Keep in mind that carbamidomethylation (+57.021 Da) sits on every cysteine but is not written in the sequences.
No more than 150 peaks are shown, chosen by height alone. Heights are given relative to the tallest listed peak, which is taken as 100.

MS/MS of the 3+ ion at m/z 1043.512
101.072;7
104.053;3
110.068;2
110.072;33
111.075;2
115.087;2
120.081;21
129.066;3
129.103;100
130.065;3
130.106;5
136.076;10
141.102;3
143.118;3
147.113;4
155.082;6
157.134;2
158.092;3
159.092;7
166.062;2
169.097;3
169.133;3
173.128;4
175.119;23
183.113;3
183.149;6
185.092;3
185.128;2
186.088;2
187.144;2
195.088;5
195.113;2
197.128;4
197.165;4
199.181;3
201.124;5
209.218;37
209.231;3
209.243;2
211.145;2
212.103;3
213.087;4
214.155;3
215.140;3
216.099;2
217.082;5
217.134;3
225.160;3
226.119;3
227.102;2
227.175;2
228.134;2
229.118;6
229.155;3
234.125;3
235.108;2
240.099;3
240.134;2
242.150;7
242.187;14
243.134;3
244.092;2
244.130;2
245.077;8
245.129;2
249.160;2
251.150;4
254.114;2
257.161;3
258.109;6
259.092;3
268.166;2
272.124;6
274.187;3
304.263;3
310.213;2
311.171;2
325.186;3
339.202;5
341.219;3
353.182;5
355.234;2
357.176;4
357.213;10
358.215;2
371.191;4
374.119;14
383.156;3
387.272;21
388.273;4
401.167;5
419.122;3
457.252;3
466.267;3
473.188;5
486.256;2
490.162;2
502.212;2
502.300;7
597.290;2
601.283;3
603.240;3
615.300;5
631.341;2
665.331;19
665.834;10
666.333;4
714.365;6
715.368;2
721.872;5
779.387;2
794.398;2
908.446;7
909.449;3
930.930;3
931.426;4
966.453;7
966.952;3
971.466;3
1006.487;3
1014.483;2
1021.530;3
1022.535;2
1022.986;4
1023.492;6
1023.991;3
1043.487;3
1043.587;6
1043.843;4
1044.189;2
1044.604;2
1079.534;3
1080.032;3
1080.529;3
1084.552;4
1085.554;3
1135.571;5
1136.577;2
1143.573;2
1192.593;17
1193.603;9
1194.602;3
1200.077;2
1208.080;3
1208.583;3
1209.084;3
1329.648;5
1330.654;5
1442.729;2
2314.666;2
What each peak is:
101.072,imm. Q
104.053,imm. M
110.072,imm. H
111.075,imm. H isotope
136.076,imm. Y
158.092,y1-NH3
175.119,y1
225.160,b2-NH3
242.150,int(LAG)
242.187,b2
257.161,y2-NH3
274.187,y2
339.202,b3-H2O
353.182,int(EQL-H2O)
355.234,int(QLL)
357.176,int(VEQ)
357.213,b3
358.215,b3 isotope
371.191,int(EQL)
374.119,int(DEE)
387.272,y3
388.273,y3 isotope
419.122,int(GMDD)
473.188,int(DEEV)
486.256,b4
502.212,int(KDEE)
502.300,y4
597.290,b5-H2O
615.300,b5
631.341,y5
665.331,y11(2+)
665.834,y11(2+) isotope
666.333,y11(2+) 2nd isotope
714.365,b6
715.368,b6 isotope
721.872,y12(2+)
779.387,y13(2+)
794.398,y6
908.446,y7
909.449,y7 isotope
930.930,y16(2+)
931.426,y16(2+) isotope
966.453,y17(2+)
966.952,y17(2+) isotope
971.466,b8
1014.483,y18-NH3(2+)
1021.530,y8
1022.535,y8 isotope
1022.986,y18(2+)
1023.492,y18(2+) isotope
1023.991,y18(2+) 2nd isotope
1079.534,y19(2+)
1080.032,y19(2+) isotope
1080.529,y19(2+) 2nd isotope
1084.552,b9
1085.554,b9 isotope
1135.571,y9
1136.577,y9 isotope
1143.573,y20(2+)
1192.593,y10
1193.603,y10 isotope
1194.602,y10 2nd isotope
1208.080,y21(2+)
1208.583,y21(2+) isotope
1209.084,y21(2+) 2nd isotope
1329.648,y11
1330.654,y11 isotope
1442.729,y12
Top candidate: LKDEEVEQLLAGMDDIHGNINYEDLVR
How sure: secure
Also possible: none in contention
Modified residues: none
Calculated mass: 3127.5132 Da
Bond coverage: 23 of 26
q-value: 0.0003
Observed mass: 3127.514 Da
Order not fixed by the main ion series: L1-K2, G12-D14

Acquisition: Sample origin: Macrostomum lignano. Experimental condition: strain: DV1. The digesting enzyme was trypsin. The instrument in this experiment was Q Exactive; ions were fragmented by HCD.